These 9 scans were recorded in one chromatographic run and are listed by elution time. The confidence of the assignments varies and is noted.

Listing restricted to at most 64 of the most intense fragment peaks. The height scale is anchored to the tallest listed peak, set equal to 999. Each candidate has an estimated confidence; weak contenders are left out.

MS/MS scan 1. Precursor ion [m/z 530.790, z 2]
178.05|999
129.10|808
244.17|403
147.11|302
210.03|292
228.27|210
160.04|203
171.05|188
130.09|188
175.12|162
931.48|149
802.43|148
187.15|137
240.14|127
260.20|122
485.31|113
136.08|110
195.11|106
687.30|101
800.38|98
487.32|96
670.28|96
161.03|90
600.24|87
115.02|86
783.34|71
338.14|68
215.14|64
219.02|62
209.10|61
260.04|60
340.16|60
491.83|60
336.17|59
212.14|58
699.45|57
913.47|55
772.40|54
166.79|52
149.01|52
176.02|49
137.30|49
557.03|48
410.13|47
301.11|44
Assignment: KEEADNLLK as its M+1 isotope, probability 99%
Calculated monoisotopic mass: 1058.5608 Da
Share of listed intensity explained: 41%
Precursor neutral mass: 1059.565 Da (M+1 peak)
Explained peaks: 129.10 y1-H2O | 244.17 y4²⁺ | 147.11 y1 | 130.09 y1-NH3 | 931.48 y8 | 802.43 y7 | 240.14 b2-H2O | 260.20 y2 | 687.30 b6 | 800.38 b7 | 487.32 y4 | 783.34 b7-NH3 | 913.47 b8 | 301.11 internal-ADN

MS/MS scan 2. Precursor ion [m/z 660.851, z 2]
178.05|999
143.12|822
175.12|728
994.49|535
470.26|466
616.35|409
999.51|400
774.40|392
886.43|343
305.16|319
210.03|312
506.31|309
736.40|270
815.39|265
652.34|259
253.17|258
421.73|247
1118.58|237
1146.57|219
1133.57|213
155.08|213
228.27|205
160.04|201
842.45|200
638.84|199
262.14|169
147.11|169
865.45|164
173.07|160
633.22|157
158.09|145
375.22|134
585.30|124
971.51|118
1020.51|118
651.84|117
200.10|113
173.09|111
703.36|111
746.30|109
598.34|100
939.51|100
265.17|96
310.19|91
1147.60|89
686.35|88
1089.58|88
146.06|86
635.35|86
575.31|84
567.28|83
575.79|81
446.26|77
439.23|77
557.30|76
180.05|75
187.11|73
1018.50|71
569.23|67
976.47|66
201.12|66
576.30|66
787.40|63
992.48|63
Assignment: (cam)-LREETEALFR, probability 85%; alternatively something else, probability 15%
Calculated monoisotopic mass: 1319.6834 Da
Share of listed intensity explained: 48%
Precursor neutral mass: 1319.687 Da
Explained peaks: 143.12 a1 | 175.12 y1 | 994.49 y8 | 999.51 b8 | 886.43 b7 | 305.16 y2-NH3 | 506.31 y4 | 736.40 y6 | 815.39 b6 | 652.34 prec-NH3²⁺ | 1118.58 a9 | 1146.57 b9 | 1133.57 y9-NH3 | 865.45 y7 | 158.09 y1-NH3 | 585.30 b4 | 971.51 a8 | 651.84 prec-H2O²⁺ | 310.19 b2-NH3 | 686.35 b5 | 635.35 y5 | 567.28 b4-H2O | 575.79 y9²⁺ | 439.23 b3-NH3 | 976.47 y8-H2O | 787.40 a6

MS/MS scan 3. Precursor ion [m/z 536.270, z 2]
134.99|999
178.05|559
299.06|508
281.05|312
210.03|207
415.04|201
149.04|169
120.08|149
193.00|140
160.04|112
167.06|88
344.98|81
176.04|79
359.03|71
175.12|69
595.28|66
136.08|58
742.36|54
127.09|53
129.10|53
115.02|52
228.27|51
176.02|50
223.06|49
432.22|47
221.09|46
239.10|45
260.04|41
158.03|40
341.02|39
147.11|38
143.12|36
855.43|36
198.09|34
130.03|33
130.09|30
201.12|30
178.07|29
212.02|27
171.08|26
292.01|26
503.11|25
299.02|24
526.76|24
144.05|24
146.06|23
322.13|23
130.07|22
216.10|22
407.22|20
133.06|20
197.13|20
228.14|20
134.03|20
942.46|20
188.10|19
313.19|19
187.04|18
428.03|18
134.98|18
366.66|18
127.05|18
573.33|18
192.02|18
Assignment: QSLFYAADR as its M+1 isotope, probability 85%; alternatively something else, probability 15%
Calculated monoisotopic mass: 1069.5193 Da
Share of listed intensity explained: 11%
Precursor neutral mass: 1070.525 Da (M+1 peak)
Explained peaks: 120.08 immonium F | 175.12 y1 | 595.28 y5 | 136.08 immonium Y | 742.36 y6 | 432.22 y4 | 855.43 y7 | 198.09 b2-H2O | 526.76 prec-H2O²⁺ | 216.10 b2 | 942.46 y8 | 188.10 a2

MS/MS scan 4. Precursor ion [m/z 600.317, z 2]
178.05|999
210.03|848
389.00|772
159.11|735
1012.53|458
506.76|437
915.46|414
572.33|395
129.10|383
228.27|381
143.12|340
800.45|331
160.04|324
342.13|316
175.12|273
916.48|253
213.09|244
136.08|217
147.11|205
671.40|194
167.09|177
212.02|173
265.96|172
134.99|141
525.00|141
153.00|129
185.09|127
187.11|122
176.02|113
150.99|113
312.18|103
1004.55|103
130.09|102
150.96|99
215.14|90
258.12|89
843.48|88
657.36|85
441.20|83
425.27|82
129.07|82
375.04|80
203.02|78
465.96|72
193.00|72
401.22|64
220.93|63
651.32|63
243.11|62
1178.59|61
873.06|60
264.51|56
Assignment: SVPDEVFLHR as its M+1 isotope, probability 99%
Calculated monoisotopic mass: 1197.6142 Da
Share of listed intensity explained: 33%
Protein: Bromodomain-containing protein 4 (LOC112455461, A0A6J1PUZ4)
Precursor neutral mass: 1198.619 Da (M+1 peak)
Explained peaks: 159.11 a2 | 1012.53 y8 | 506.76 y8²⁺ | 915.46 y7 | 572.33 y4 | 800.45 y6 | 342.13 internal-PDE | 175.12 y1 | 671.40 y5 | 187.11 b2 | 312.18 y2 | 425.27 y3

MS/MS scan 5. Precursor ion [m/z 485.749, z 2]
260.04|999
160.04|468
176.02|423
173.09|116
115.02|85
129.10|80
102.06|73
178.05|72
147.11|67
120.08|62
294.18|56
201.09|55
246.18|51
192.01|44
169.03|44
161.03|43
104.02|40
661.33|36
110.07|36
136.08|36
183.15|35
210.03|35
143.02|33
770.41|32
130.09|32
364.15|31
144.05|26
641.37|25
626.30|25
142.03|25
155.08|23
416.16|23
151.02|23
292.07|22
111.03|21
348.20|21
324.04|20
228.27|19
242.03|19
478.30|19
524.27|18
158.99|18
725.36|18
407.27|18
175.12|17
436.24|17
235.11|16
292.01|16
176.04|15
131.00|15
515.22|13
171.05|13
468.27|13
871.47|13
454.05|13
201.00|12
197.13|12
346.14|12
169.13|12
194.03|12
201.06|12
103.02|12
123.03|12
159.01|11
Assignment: AEEYALFK, probability 90%
Calculated monoisotopic mass: 969.4807 Da
Share of listed intensity explained: 18%
Precursor neutral mass: 969.483 Da
Explained peaks: 173.09 a2 | 129.10 y1-H2O | 102.06 immonium E | 147.11 y1 | 120.08 immonium F | 294.18 y2 | 201.09 b2 | 136.08 immonium Y | 770.41 y6 | 130.09 y1-NH3 | 641.37 y5 | 478.30 y4 | 407.27 y3

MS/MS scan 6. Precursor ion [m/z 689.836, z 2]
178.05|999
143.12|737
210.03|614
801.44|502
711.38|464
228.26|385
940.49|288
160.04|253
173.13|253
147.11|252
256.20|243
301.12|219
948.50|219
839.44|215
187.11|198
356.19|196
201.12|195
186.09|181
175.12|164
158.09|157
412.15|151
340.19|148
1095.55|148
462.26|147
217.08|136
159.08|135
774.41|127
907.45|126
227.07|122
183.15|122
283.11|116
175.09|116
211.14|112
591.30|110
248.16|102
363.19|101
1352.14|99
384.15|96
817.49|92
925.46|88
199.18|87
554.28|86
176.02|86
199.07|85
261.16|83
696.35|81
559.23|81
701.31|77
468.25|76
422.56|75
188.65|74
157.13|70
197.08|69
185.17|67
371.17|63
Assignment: EDGQFPIEVDTK as its M+1 isotope, probability 99%
Calculated monoisotopic mass: 1376.6460 Da
Share of listed intensity explained: 18%
Protein: GMP synthase (glutamine-hydrolyzing) (LOC112455258, A0A6J1PUC9)
Precursor neutral mass: 1377.657 Da (M+1 peak)
Explained peaks: 801.44 y7 | 147.11 y1 | 948.50 y8 | 412.15 b4-H2O | 462.26 y4 | 217.08 a2 | 227.07 b2-H2O | 591.30 y5 | 248.16 y2 | 363.19 y3

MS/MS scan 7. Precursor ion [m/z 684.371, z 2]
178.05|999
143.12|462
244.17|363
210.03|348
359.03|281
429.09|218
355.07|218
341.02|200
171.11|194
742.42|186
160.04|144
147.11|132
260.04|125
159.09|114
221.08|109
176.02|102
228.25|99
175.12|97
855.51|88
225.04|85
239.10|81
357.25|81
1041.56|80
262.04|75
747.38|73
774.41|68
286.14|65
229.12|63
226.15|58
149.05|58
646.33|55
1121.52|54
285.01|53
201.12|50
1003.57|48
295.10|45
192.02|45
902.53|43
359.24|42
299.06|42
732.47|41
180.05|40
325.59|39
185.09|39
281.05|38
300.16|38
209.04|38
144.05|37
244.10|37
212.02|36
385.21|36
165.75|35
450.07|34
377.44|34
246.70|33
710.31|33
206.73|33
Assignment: GLETSM(ox)YVLLPK as its M+1 isotope, probability 99%
Calculated monoisotopic mass: 1365.7214 Da
Share of listed intensity explained: 22%
Precursor neutral mass: 1366.727 Da (M+1 peak)
Explained peaks: 143.12 a2 | 244.17 y2 | 171.11 b2 | 147.11 y1 | 357.25 y3 | 226.15 y2-H2O | 902.53 y8-CH4SO | 732.47 y6 | 300.16 b3

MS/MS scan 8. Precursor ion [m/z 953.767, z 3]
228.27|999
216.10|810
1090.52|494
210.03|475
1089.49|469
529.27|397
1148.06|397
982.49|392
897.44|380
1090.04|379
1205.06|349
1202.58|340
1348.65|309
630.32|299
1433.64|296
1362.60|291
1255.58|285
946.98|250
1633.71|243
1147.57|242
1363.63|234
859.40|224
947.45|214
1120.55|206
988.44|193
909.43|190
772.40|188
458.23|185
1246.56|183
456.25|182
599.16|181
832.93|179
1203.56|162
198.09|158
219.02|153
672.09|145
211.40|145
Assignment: YGQ(deam)TDDSQAVEFTEEELQTADGLRR, probability 55%; alternatively YGQTDDSQAVEFTEEELQTADGLRR as its M+1 isotope, probability 30%
The extra dalton could be deamidation or an isotope peak.
Precursor neutral mass: 2858.279 Da
Explained peaks for the leading candidate: 982.49 y17²⁺ | 897.44 y15²⁺ | 1090.04 y19²⁺ | 1205.06 y21²⁺ | 1348.65 y24²⁺ | 1255.58 y22²⁺ | 946.98 y16²⁺ | 1147.57 y20²⁺ | 1246.56 y22-H2O²⁺ | 832.93 y14²⁺

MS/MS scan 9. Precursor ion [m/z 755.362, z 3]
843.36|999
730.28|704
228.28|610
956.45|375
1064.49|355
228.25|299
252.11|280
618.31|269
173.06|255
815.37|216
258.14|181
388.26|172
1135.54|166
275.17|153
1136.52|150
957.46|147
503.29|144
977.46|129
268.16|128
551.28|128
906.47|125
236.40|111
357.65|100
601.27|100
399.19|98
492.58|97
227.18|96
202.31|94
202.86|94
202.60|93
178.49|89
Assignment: NHFSDEILATASDMIDDIQK as its M+1 isotope, probability 99%
Calculated monoisotopic mass: 2262.0474 Da
Share of listed intensity explained: 61%
Precursor neutral mass: 2263.064 Da (M+1 peak)
Explained peaks: 843.36 b7 | 730.28 b6 | 956.45 b8 | 1064.49 y9 | 252.11 b2 | 618.31 y5 | 815.37 a7 | 258.14 y2-NH3 | 388.26 y3 | 1135.54 y10 | 275.17 y2 | 503.29 y4 | 977.46 y8 | 227.18 internal-IL

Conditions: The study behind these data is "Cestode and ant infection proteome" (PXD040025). The material is from Temnothorax nylanderi. The digest was prepared with trypsin. Instrument: Q Exactive HF, HCD.